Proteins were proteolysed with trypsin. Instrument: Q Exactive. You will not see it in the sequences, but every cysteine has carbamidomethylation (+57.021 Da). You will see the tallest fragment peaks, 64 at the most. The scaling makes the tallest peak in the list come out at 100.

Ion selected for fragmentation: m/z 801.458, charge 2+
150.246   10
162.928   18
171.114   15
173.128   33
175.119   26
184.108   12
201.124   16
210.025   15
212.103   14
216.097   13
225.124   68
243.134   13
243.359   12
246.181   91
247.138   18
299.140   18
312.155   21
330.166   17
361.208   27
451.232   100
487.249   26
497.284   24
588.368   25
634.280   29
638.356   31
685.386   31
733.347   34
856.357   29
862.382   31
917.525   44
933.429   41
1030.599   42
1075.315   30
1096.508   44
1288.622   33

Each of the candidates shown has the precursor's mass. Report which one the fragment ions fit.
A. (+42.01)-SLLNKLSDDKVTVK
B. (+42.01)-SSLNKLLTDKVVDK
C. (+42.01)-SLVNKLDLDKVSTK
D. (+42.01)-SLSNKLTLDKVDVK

D
In terms of matched b and y ions, the counts are 2 for A, 6 for B, 1 for C and 8 for D.

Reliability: 99%
Assigned peaks:
246.181,y2
361.208,y3
588.368,y5
917.525,y8
1030.599,y9
243.134,b2
330.166,b3
685.386,b6
225.124,b2-H2O
312.155,b3-H2O